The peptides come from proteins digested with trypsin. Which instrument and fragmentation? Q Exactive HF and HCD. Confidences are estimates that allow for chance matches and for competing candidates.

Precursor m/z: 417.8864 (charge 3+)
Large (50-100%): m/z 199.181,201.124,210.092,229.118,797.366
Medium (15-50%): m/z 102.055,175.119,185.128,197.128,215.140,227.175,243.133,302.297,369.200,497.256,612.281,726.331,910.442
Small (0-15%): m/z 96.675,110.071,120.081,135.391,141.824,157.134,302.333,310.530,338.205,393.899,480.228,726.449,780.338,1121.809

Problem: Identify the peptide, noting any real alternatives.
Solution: VEIIANDQGHR (very high)

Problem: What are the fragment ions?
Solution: y(7) (797.366), a(2) (201.124), int. II-CO (199.181), b(2) (229.118), y(1) (175.119), int. EI-CO (215.140), y(6) (726.331), y(4) (497.256), imm. E (102.055), y(5) (612.281), y(8) (910.442), int. II (227.175), y(3) (369.200), int. IA (185.128), int. EI (243.133), int. IA-CO (157.134), y(7)-NH3 (780.338), imm. H (110.071), y(4)-NH3 (480.228)

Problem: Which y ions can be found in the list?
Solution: y1, y3, y4, y5, y6, y7 and y8.

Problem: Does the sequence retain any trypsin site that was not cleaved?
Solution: The peptide contains none.